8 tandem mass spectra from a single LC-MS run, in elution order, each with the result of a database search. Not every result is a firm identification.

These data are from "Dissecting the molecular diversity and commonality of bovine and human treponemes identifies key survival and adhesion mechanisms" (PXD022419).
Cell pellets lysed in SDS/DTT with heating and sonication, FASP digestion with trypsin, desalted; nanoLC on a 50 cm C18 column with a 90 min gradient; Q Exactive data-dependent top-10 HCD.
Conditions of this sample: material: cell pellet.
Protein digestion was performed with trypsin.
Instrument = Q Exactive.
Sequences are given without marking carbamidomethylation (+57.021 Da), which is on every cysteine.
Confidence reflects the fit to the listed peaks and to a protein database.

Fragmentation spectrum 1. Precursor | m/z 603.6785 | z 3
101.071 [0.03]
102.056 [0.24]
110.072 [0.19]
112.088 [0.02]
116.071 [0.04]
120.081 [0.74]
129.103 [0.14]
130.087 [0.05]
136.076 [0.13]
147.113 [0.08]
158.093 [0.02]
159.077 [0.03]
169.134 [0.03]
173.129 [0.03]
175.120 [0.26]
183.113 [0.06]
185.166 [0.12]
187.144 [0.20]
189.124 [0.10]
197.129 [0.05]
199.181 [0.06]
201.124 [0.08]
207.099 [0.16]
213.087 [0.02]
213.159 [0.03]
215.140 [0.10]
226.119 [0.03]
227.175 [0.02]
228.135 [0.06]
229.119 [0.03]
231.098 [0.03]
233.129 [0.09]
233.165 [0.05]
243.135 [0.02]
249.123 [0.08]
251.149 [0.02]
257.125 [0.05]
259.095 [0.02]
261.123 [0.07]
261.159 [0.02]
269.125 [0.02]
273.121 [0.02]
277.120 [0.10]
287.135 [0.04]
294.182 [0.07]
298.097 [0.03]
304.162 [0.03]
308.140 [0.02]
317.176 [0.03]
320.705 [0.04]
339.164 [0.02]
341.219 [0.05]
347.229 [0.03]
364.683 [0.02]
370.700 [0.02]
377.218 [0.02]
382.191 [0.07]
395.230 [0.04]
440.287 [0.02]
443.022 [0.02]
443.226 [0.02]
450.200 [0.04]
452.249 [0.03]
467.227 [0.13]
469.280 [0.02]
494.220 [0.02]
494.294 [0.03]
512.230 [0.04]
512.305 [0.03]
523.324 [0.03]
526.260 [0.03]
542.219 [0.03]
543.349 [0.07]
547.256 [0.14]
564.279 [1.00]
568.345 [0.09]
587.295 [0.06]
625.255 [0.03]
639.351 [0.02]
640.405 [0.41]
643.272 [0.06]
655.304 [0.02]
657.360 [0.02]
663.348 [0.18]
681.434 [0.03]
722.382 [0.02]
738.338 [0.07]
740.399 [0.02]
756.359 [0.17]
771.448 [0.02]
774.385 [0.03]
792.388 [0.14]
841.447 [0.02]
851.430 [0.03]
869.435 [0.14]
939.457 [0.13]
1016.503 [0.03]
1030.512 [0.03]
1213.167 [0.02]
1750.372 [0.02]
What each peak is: {"101.071": "immonium Q", "102.056": "immonium E", "129.103": "y_1-H2O", "130.087": "y_1-NH3", "147.113": "y_1", "185.166": "a_2", "213.159": "b_2", "215.140": "y_4-NH3²⁺", "320.705": "y_6²⁺", "341.219": "b_3", "347.229": "y_3", "377.218": "y_7-H2O²⁺", "452.249": "b_5-NH3", "469.280": "b_5", "543.349": "y_5", "568.345": "b_6", "640.405": "y_6", "681.434": "b_7", "771.448": "y_7"}
Best hit: LVQGAVLVEEMPPVTVK [secure, 99%]
Molecular formula: C82H141N19O24S
Precursor mass error: +1.1 ppm
Likely interfering peptide: MLHCTLLFEVPYER, 3+, precursor 603.30. Ions: y_1 175.120, y_2 304.162, b_3 382.191, y_3 467.227, b_4 542.219, y_4 564.279, b_5 643.272, y_5 663.348, b_6 756.359, y_6 792.388, b_7 869.435, y_7 939.457, b_8 1016.503

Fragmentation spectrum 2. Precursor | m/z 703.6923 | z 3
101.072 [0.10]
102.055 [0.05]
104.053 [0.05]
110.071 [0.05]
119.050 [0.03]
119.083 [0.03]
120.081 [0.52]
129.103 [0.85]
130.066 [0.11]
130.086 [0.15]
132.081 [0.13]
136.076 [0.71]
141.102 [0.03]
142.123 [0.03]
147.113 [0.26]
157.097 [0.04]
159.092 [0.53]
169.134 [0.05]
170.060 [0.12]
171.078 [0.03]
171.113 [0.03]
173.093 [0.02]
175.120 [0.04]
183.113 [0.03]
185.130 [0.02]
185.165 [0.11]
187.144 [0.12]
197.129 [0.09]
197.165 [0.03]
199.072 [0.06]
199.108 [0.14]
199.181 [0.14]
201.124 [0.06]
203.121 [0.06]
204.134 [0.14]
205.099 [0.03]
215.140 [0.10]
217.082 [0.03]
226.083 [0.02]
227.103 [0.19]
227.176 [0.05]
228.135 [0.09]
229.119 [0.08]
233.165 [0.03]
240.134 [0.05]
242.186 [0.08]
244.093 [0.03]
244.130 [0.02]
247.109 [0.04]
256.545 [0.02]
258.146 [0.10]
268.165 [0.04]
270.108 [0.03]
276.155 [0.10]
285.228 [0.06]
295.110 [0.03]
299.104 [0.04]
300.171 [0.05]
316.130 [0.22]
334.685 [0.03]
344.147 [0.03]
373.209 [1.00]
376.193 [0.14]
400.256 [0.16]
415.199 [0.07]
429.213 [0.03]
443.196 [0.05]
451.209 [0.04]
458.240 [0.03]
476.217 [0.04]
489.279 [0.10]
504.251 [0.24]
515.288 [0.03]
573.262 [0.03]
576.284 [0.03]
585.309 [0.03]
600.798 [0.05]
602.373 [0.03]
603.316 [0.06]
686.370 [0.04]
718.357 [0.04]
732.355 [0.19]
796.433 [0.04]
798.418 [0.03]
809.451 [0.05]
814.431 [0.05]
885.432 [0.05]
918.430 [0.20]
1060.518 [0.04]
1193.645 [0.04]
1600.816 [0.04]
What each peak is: {"101.072": "immonium Q", "102.055": "immonium E", "104.053": "immonium M", "129.103": "y_1-H2O", "130.066": "y_2-NH3²⁺", "130.086": "y_1-NH3", "136.076": "immonium Y", "147.113": "y_1", "159.092": "immonium W", "169.134": "b_3-H2O²⁺", "187.144": "internal TL-CO", "197.129": "internal TL-H2O", "199.072": "internal DT-H2O", "199.108": "internal PE-CO", "201.124": "internal ID-CO", "215.140": "internal TL", "217.082": "internal DT", "227.103": "internal PE", "229.119": "internal ID", "242.186": "b_2", "258.146": "y_2-H2O", "276.155": "y_2", "300.171": "internal LW", "316.130": "internal WE", "334.685": "b_6-H2O²⁺", "344.147": "internal IDD", "373.209": "y_3", "415.199": "internal WEV", "429.213": "internal LWE", "451.209": "y_7-NH3²⁺", "504.251": "y_4", "585.309": "y_5-H2O", "603.316": "y_5", "686.370": "b_6", "732.355": "y_6", "814.431": "b_7", "918.430": "y_7", "1060.518": "b_9-H2O"}
Best hit: IKIDDTQYTLWEVMPEK [secure, 99%]
Molecular formula: C96H149N21O30S
Precursor mass error: +2.4 ppm

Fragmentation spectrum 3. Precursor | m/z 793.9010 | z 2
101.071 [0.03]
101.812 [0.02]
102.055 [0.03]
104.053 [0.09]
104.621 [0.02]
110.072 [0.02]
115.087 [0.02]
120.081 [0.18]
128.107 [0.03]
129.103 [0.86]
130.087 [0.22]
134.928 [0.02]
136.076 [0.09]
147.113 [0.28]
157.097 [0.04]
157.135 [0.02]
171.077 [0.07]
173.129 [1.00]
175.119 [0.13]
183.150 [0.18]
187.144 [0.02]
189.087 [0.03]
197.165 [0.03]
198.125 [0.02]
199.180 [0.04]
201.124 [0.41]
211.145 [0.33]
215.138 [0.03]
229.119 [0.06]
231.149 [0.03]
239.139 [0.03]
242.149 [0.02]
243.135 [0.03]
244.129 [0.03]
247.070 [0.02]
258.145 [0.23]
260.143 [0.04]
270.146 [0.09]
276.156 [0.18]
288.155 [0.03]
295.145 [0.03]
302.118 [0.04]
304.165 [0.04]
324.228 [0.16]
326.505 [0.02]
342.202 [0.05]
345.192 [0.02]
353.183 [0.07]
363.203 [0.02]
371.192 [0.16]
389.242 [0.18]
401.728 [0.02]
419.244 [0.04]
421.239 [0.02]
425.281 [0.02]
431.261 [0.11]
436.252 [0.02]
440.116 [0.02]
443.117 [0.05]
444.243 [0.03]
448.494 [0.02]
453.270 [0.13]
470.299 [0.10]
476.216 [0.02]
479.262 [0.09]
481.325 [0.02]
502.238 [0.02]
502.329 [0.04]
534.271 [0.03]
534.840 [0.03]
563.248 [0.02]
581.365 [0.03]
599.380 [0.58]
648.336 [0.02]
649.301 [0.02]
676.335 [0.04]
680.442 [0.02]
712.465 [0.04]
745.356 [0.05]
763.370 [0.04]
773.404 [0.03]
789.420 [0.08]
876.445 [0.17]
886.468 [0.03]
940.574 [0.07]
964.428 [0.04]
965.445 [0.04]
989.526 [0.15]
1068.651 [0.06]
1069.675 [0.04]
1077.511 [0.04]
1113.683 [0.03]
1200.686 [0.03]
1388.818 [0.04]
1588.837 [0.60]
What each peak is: {"104.053": "immonium M", "120.081": "immonium F", "175.119": "y_1", "198.125": "b_2-H2O", "345.192": "b_3-H2O", "363.203": "b_3", "419.244": "y_3", "534.271": "y_4", "649.301": "y_5"}
Best hit: SKFFLSLDDDLMR [favoured, 75%] or KSFFLSLDDDLMR [outside chance, 15%]
The order of two neighbouring residues is in doubt.
Likely interfering peptide: SISTMKDLLPLLEK, 2+, precursor 794.46. Ions: y_1 147.113, b_2 201.124, y_2 276.156, b_3 288.155, y_3 389.242, y_5 599.380, b_6 648.336, y_6 712.465, b_7 763.370, b_8 876.445, y_8 940.574

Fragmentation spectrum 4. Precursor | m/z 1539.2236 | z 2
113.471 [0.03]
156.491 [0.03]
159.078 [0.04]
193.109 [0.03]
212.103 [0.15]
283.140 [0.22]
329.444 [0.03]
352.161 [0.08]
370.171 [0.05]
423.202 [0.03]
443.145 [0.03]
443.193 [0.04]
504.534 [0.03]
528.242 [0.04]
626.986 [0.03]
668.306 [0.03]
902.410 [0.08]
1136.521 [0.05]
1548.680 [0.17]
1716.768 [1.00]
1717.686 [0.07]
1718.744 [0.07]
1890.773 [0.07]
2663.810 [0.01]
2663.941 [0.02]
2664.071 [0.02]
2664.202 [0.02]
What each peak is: {"159.078": "b_2", "212.103": "internal PN", "283.140": "internal PNA", "370.171": "internal SPNA", "528.242": "b_6", "668.306": "b_8-H2O", "902.410": "y_6", "1136.521": "y_8", "1548.680": "y_12", "1716.768": "y_14"}
Best hit: TGSPNASAFSVTLQPAPEGESFSYQWYR [uncertain, 60%]

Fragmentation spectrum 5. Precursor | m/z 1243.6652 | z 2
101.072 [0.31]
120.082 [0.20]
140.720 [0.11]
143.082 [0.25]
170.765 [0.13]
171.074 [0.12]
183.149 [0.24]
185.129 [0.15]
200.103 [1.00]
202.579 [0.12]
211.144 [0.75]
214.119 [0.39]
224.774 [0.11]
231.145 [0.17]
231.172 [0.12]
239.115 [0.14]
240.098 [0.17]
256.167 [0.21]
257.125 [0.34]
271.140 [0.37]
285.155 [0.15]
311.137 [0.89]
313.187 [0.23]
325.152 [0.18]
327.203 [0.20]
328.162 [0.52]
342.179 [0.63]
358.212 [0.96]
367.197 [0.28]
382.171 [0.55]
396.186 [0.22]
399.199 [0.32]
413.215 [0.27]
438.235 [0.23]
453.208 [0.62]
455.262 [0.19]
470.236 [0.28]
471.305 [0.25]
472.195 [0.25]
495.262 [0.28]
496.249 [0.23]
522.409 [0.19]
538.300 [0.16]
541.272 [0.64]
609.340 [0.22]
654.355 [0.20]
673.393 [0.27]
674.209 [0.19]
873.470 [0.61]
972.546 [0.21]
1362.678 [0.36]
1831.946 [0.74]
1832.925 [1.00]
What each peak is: {"101.072": "immonium Q", "120.082": "immonium F", "143.082": "b_2", "214.119": "b_3", "271.140": "internal AAQ", "313.187": "internal QAL", "325.152": "b_4-NH3", "328.162": "internal AQQ", "342.179": "b_4", "358.212": "internal PLF", "399.199": "internal AAQQ", "453.208": "b_5-NH3", "470.236": "b_5", "541.272": "b_6", "654.355": "b_7", "673.393": "y_6", "873.470": "y_8", "972.546": "y_9", "1362.678": "y_13"}
Best hit: AAAQQALPLFISTDSVAEVQEAVK [probable, 90%]
Molecular formula: C110H180N28O37
Precursor mass error: +3.8 ppm

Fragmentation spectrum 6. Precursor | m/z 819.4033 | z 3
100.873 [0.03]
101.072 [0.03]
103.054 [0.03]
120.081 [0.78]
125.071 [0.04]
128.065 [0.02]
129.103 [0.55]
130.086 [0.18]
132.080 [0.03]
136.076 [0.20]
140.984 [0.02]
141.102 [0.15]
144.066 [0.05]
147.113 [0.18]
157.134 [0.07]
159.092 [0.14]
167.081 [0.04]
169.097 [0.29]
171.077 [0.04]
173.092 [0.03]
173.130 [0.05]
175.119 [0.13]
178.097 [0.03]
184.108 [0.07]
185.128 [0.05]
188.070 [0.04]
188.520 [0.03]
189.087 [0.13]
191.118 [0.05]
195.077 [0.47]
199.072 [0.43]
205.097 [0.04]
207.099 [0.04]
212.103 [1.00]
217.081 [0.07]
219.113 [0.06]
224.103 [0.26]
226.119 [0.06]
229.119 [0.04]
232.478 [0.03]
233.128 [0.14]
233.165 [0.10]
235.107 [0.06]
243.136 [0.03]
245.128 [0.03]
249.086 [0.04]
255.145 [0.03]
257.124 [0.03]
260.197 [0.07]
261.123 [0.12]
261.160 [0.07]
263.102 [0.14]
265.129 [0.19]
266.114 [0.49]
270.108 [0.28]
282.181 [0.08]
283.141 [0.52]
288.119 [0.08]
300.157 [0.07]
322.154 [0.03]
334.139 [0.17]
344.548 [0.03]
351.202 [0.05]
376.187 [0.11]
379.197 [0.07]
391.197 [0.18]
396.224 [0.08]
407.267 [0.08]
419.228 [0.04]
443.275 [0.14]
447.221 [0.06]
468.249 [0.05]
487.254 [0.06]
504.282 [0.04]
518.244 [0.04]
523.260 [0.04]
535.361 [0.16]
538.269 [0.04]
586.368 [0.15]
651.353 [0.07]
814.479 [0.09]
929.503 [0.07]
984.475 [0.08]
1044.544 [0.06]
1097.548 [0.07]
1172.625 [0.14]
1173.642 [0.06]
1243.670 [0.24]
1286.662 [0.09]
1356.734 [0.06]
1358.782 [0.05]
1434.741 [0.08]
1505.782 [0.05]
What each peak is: {"120.081": "immonium F", "136.076": "immonium Y", "159.092": "immonium W", "175.119": "y_1", "189.087": "a_2", "199.072": "b_2-H2O", "217.081": "b_2", "270.108": "b_3-H2O", "288.119": "b_3", "300.157": "internal LDA", "351.202": "y_6²⁺", "391.197": "internal TAFA", "518.244": "internal APYW", "586.368": "y_5", "814.479": "y_7", "929.503": "y_8", "1172.625": "y_10", "1286.662": "y_11"}
Best hit: DTAFAPYWAFNKDDLDALNLR [secure, 99%]
Molecular formula: C113H162N28O34
Precursor mass error: +2.9 ppm
Likely interfering peptide: NPALADFLFDKFIK, 2+, precursor 819.95. Ions: y_1 147.113, b_2 212.103, y_2 260.197, b_3 283.141, b_4 396.224, y_3 407.267, y_4 535.361, y_10 1243.670

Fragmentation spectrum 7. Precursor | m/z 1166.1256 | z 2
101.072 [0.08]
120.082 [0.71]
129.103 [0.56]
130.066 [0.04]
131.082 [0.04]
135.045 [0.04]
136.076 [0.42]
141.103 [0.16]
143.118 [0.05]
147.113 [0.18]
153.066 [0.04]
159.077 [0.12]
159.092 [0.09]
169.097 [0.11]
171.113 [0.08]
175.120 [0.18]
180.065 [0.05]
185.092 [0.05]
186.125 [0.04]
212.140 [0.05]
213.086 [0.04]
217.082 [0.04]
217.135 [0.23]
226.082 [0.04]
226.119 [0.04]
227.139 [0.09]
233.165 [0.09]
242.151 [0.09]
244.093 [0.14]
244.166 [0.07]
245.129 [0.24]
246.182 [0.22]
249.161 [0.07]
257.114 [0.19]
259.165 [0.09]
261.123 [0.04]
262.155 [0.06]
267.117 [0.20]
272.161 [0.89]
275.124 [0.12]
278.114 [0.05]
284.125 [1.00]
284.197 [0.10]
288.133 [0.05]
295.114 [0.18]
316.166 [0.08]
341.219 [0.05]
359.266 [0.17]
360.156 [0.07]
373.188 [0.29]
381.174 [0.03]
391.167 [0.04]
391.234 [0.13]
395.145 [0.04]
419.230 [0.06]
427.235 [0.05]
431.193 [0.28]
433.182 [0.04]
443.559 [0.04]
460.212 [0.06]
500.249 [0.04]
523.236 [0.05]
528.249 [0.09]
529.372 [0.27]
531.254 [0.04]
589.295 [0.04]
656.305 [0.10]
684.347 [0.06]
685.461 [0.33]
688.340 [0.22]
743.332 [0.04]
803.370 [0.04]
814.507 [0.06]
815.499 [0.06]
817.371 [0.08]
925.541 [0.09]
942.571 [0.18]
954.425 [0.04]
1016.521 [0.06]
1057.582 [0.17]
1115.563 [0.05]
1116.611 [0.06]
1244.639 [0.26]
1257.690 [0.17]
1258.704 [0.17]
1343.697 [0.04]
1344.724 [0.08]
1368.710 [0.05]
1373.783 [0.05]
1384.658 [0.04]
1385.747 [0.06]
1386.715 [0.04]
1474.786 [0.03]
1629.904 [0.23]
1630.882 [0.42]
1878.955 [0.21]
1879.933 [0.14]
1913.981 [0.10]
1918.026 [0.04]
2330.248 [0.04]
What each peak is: {"101.072": "immonium Q", "120.082": "immonium F", "129.103": "y_1-H2O", "131.082": "a_2", "147.113": "y_1", "159.077": "b_2", "244.166": "a_3", "246.182": "y_2", "272.161": "b_3", "284.125": "internal PAD", "284.197": "internal GLL", "316.166": "internal FPA", "359.266": "y_3", "360.156": "internal DPF", "373.188": "internal PFQ", "381.174": "internal PADP", "391.234": "a_4", "419.230": "b_4", "431.193": "internal FPAD", "528.249": "internal PADPF", "529.372": "y_5", "656.305": "internal PADPFQ", "685.461": "y_7", "814.507": "y_8", "925.541": "y_9-NH3", "942.571": "y_9", "1057.582": "y_10", "1629.904": "y_15"}
Best hit: TGIFPADPFQSLDQEGVGLLVK [probable, 90%]
Molecular formula: C107H167N25O33
Precursor mass error: +8.9 ppm

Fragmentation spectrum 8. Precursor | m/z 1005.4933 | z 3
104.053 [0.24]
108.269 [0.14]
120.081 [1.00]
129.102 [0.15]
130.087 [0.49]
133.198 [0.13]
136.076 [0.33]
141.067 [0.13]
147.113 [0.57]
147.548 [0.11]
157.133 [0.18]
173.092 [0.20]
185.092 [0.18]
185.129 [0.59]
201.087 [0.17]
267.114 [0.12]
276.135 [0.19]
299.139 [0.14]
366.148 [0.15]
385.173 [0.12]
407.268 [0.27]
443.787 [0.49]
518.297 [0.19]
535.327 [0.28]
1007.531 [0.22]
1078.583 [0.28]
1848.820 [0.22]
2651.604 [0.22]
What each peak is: {"104.053": "immonium M", "120.081": "immonium F", "129.102": "y_1-H2O", "130.087": "y_1-NH3", "136.076": "immonium Y", "147.113": "y_1", "157.133": "a_2", "173.092": "internal TA", "185.129": "b_2", "201.087": "internal AE", "276.135": "internal QF", "366.148": "internal AMY", "407.268": "y_3", "518.297": "y_4-NH3", "535.327": "y_4", "1007.531": "y_8", "1078.583": "y_9"}
Best hit: IAMYYGCADTVTGLAFTTAEETIQFLK [uncertain, 60%]